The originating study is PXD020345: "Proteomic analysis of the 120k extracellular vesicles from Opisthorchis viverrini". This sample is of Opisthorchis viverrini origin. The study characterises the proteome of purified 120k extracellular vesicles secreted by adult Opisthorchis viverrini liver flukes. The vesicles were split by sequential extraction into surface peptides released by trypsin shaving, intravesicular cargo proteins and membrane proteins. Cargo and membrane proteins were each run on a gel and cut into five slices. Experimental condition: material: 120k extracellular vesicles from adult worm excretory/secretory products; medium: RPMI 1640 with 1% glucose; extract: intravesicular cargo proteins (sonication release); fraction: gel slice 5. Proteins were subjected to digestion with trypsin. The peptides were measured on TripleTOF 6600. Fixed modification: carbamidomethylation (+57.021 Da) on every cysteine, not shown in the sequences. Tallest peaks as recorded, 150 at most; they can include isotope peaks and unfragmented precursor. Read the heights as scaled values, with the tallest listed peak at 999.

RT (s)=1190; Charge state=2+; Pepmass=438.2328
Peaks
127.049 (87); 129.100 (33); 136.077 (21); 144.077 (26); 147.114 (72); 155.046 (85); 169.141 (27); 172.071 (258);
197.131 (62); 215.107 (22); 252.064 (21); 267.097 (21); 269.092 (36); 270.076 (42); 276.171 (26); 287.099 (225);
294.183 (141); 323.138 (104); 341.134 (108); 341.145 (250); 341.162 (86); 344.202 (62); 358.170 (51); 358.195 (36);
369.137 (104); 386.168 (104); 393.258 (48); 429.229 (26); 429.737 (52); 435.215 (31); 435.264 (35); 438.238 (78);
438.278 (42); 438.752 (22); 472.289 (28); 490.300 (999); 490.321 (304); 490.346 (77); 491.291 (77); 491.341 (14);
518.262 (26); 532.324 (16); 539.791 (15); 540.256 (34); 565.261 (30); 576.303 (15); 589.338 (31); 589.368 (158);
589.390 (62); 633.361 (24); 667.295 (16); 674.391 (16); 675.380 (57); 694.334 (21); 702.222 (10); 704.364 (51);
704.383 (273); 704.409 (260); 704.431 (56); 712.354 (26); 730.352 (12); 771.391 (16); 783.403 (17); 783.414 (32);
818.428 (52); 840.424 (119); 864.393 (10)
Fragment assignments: 147.11 is y1, 294.18 is y2, 393.26 is y3, 490.30 is y4, 589.37 is y5, 704.41 is y6, 818.43 is y7, 172.07 is b2, 287.10 is b3, 386.17 is b4, 129.10 is y1-H2O, 276.17 is y2-H2O, 472.29 is y4-H2O, 344.20 is y6-NH3²⁺, 155.05 is b2-NH3, 269.09 is b3-H2O, 270.08 is b3-NH3, 369.14 is b4-NH3, 565.26 is b6-NH3, 712.35 is b7-NH3, 144.08 is a2, 358.17 is a4, 429.23 is precursor-H2O²⁺, 429.74 is precursor-NH3²⁺, 438.24 is precursor²⁺, 197.13 is VP internal, 215.11 is DV internal
Shortlist:
* GNDVPVFK, 0.99
Precursor error: -4.4 ppm | Matched intensity: 58% | Bond coverage: 7 of 7 | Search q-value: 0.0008 | Residues the ladder does not order: none